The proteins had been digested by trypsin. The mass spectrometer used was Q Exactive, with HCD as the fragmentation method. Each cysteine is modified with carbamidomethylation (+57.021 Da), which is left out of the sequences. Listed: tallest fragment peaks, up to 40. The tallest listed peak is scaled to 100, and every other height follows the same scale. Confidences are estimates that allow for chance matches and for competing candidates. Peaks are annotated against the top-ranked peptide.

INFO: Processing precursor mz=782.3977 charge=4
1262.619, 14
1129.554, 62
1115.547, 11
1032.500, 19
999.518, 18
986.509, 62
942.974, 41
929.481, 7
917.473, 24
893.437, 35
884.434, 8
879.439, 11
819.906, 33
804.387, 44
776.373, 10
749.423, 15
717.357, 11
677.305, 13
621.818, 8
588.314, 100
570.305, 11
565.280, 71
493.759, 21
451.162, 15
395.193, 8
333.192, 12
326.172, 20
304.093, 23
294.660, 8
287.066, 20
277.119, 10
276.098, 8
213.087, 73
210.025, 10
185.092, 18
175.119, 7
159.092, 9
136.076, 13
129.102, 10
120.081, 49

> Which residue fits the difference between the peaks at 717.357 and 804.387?
Peak-to-peak difference 87.030; matches serine (S), residue mass 87.032.

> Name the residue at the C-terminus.
Residue: lysine (K).

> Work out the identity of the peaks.
m/z 333.192: y2 +WK
m/z 588.314: y5 +PGT
m/z 294.660: y5(2+)
m/z 717.357: y6 +E
m/z 804.387: y7 +S
m/z 917.473: y8 +I
m/z 1032.500: y9 +D
m/z 1129.554: y10 +P
m/z 565.280: y10(2+)
m/z 621.818: y11(2+) +I
m/z 129.102: b2(2+) +KK
m/z 749.423: b6
m/z 819.906: b14(2+)
m/z 893.437: b15(2+) +F
m/z 942.974: b16(2+) +V
m/z 999.518: b17(2+) +I
m/z 879.439: b23(3+)
m/z 570.305: y5-18
m/z 884.434: b15-18(2+)
m/z 185.092: int. PS
m/z 213.087: int. PD
m/z 326.172: int. IPD
m/z 120.081: imm F
m/z 136.076: imm Y
m/z 159.092: imm W

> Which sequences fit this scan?
KKEVYTPSSLFQDDFVIPDISEPGTWK
Probability correct: 99%

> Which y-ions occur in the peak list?
y2, y5, y6, y7, y8, y9, y10 and y11.

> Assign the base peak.
The peak at m/z 588.314 is the ion y5, which here means the last 5 residues (PGTWK), charge 1+.